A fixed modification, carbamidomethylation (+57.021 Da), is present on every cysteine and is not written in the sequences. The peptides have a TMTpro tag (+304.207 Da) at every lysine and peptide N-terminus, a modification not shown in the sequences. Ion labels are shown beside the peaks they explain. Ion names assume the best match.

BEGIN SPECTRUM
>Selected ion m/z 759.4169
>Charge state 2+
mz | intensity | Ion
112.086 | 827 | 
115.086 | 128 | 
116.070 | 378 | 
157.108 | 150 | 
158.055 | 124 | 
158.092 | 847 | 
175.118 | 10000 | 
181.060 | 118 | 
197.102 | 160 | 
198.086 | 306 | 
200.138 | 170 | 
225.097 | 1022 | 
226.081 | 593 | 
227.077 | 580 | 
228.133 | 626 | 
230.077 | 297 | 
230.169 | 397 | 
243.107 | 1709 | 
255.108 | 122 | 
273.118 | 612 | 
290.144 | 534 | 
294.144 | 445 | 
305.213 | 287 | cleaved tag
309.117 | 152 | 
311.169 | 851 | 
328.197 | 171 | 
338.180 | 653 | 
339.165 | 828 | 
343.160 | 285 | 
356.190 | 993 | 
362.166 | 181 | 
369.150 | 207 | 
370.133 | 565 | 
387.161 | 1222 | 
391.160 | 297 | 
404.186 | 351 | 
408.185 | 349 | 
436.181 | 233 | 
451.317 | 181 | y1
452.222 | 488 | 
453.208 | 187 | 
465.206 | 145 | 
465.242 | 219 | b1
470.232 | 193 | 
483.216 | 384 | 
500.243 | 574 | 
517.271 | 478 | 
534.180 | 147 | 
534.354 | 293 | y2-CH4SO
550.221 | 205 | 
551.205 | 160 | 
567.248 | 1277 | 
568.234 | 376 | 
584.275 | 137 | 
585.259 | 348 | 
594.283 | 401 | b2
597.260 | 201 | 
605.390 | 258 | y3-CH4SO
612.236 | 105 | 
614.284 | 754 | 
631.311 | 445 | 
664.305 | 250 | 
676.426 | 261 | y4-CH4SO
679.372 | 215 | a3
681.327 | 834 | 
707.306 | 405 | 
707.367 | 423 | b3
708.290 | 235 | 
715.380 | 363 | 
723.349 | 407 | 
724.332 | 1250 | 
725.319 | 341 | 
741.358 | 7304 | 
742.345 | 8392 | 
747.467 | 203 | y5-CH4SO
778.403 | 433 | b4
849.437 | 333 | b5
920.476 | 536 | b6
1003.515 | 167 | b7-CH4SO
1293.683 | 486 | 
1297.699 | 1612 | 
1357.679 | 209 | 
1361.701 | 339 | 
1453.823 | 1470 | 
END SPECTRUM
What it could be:
- CELAAAM[+15.9949]K	90%
PTMs: oxidation on M7 | Molecular formula: C52[13C]14H114N12[15N]4O19S2 | Calculated mass: 1516.8239 Da | Observed mass: 1516.819 Da | Order not fixed by the main ion series: none

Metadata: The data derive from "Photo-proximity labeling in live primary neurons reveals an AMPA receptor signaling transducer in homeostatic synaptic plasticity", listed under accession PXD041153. The origin of the sample is Rattus norvegicus. Experimental condition: material: primary neurons. Protein cleavage by trypsin. Mass spectrometer used: Orbitrap Exploris 480. Note that fragments of known charge are reported as if singly charged.